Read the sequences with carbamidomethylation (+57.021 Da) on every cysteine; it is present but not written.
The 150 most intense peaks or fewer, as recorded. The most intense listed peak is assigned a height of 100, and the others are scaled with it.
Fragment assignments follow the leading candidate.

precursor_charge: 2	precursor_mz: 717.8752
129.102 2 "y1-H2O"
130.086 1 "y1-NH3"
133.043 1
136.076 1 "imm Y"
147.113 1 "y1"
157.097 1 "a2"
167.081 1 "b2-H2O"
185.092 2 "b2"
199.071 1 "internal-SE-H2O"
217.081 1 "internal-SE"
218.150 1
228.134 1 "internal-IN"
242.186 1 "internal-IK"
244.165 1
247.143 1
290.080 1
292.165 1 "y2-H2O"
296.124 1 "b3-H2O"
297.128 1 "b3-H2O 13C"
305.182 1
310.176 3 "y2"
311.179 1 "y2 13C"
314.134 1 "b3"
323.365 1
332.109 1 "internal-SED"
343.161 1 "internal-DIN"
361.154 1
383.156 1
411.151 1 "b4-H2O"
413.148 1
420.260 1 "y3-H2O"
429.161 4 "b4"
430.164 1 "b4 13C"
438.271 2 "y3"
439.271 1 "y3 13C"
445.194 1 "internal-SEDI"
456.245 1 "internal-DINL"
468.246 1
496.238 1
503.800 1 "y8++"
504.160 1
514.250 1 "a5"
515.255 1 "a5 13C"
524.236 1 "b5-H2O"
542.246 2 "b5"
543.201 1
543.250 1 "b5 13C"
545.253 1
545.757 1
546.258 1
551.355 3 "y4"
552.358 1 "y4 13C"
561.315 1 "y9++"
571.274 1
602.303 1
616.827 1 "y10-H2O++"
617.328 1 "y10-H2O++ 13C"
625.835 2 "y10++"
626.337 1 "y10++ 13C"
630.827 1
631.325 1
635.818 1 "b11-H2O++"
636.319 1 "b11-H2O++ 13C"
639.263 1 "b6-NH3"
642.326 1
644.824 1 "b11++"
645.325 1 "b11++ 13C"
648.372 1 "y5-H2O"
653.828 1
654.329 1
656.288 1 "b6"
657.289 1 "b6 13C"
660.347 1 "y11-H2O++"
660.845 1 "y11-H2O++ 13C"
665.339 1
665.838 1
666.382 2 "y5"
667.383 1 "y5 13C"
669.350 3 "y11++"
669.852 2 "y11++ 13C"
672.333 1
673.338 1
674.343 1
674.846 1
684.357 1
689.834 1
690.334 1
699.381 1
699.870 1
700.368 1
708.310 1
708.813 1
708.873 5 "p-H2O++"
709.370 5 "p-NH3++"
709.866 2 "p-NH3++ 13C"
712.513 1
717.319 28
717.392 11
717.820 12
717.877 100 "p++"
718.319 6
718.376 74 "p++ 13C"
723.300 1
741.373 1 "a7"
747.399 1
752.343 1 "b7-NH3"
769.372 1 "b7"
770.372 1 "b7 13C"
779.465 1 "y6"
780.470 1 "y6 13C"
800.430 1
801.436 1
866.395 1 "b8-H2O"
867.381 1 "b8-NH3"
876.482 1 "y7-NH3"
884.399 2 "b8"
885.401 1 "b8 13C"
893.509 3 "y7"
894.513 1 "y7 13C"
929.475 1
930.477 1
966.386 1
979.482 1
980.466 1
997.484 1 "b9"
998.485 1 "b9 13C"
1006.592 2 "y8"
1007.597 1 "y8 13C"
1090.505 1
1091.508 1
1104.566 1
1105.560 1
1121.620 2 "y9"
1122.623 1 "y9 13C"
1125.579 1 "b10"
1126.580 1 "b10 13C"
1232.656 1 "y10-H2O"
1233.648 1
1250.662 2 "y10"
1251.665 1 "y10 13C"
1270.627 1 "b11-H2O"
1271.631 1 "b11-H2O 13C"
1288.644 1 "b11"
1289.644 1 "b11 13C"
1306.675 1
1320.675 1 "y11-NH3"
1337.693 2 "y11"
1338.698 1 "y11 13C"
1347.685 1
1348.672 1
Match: PSEDINLDIKYK, probability 99%
PTMs: none
Molecular formula: C64H103N15O22
Monoisotopic mass: 1433.7402 Da
Intensity explained: 78%
Order taken from the database: none

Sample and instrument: Conditions of this sample: run type: standard. Precursor fragmentation: HCD. No biological sample was used; the peptides were synthesised.